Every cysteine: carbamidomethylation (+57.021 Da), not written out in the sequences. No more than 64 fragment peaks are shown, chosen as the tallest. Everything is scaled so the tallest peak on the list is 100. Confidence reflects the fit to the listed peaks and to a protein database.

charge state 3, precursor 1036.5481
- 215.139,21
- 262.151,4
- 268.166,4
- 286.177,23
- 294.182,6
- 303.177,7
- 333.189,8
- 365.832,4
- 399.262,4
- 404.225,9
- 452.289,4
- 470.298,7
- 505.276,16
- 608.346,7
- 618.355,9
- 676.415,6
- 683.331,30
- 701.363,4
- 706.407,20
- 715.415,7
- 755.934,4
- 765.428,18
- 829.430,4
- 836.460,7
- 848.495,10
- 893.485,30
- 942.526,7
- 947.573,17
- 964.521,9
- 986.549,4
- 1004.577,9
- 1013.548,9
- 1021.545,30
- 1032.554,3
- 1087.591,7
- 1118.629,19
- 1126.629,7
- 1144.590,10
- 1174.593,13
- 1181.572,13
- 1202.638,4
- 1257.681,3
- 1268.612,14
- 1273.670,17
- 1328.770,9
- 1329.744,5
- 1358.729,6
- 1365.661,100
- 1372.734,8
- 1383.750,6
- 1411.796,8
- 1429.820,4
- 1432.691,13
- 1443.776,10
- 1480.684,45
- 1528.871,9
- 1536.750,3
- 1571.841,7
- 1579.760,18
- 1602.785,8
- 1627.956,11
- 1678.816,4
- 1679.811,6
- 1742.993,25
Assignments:
mz,ion
262.151,y2
333.189,y3
404.225,y4
505.276,y5
618.355,y6
765.428,y7
836.460,y8
893.485,y9
964.521,y10
1021.545,y11
1181.572,y12
1268.612,y13
1365.661,y14
683.331,y14^2
1480.684,y15
1579.760,y16
1678.816,y17
215.139,b2
286.177,b3
399.262,b4
470.298,b5
848.495,b8
947.573,b9
1004.577,b10
1118.629,b12
608.346,b13^2
1328.770,b14
1429.820,b15
715.415,b15^2
1528.871,b16
1627.956,b17
1742.993,b18
268.166,b3-H2O
452.289,b5-H2O
1411.796,b15-H2O
706.407,b15-H2O^2
755.934,b16-H2O^2
1679.811,y17 isotope
Peptide candidates:
1. TLALALQHVGGGPLTVVDPSCGAGAFLTAASR (prob. 0.99)
Theoretical neutral mass: 3106.6234 Da
Cleavages seen: 26 of 31
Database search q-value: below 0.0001
Protein match: DNA methylase adenine-specific domain-containing protein (MXAN_5861, Q1D025)
Position in protein: 72-103
Organism: Myxococcus xanthus
Neutral mass: 3106.622 Da

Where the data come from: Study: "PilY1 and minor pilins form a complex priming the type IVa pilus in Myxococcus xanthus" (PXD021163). Source organism: Myxococcus xanthus DK 1622. The proteins had been digested by trypsin. Mass spectrometer: Q Exactive.